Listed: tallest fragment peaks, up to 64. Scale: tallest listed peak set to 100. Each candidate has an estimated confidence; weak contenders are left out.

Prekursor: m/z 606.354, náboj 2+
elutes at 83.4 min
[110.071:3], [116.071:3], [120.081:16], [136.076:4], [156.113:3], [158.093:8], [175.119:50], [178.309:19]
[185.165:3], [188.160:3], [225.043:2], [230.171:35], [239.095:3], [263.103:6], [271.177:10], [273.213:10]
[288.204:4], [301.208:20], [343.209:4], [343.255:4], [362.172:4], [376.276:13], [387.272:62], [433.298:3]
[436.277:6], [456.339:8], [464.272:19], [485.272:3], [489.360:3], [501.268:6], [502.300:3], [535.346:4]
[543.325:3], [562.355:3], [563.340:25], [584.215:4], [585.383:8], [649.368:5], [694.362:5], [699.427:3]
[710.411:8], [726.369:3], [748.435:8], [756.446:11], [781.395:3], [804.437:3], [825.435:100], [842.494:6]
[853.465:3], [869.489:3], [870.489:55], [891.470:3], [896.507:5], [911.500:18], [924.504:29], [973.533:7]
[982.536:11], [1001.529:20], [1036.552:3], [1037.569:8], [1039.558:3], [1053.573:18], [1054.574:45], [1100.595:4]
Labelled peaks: 175.119 -> y1 +R, 288.204 -> y2 +I, 387.272 -> y3 +V, 502.300 -> y4 +D, 649.368 -> y5 +F, 748.435 -> y6 +V, 911.500 -> y7 +Y, 301.208 -> b1 +(+229.16)-A, 464.272 -> b2 +Y, 563.340 -> b3 +V, 710.411 -> b4 +F, 825.435 -> b5 +D, 924.504 -> b6 +V, 158.093 -> y1-NH3, 271.177 -> y2-NH3, 485.272 -> y4-NH3, 273.213 -> a1, 436.277 -> a2, 535.346 -> a3, 896.507 -> a6, 263.103 -> int(FD), 362.172 -> int(VFD), 120.081 -> Imm-F, 136.076 -> Imm-Y, 230.171 -> intact tag
Assignment: (+229.16)-AYVFDVIR 99%
Molecular formula: C55[13C]4H91N12[15N]O14
Calculated mass: 1210.6913 Da
Intensity explained: 60%
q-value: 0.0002
Observed mass: 1210.693 Da

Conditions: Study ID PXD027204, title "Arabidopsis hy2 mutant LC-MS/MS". Source organism: Arabidopsis thaliana. Experimental condition: strain: Col-4; material: seedlings; genotype: wild type; medium: half-strength Murashige and Skoog, 1% sucrose, agar; fraction: 5. Proteins were subjected to digestion with trypsin. Note that the data were acquired on Orbitrap Fusion Lumos with HCD fragmentation.